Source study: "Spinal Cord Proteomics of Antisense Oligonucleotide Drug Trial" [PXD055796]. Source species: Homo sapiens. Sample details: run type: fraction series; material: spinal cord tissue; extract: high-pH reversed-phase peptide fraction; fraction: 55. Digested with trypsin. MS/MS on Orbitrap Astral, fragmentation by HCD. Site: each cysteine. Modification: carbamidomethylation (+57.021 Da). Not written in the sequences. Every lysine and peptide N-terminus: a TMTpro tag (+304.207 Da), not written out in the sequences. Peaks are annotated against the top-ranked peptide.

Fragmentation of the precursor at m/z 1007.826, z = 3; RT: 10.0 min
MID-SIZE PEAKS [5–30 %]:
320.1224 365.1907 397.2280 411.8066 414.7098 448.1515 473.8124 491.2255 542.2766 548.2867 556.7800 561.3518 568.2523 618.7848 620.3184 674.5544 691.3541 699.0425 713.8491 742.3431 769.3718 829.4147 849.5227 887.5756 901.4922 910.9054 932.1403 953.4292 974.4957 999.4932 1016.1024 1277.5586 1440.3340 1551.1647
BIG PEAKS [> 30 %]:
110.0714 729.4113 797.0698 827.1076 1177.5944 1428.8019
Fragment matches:
m/z 729.4113: y3 +YDK
m/z 901.4922: y5 +AT
m/z 620.3184: b3 +DAE
m/z 691.3541: b4 +A
m/z 414.7098: b5^2 +H
m/z 713.8491: b10^2
m/z 110.0714: H immonium
Peptide: DAEAHPWLSDYDDLTSATYDK
Reliability: 90%
Lower-ranked matches: none in contention
Molecular formula: C122[13C]14H199N27[15N]4O46
Matched intensity: 21%
Protein: Peroxisomal targeting signal 1 receptor (PEX5, P50542)
Measured neutral mass: 3020.456 Da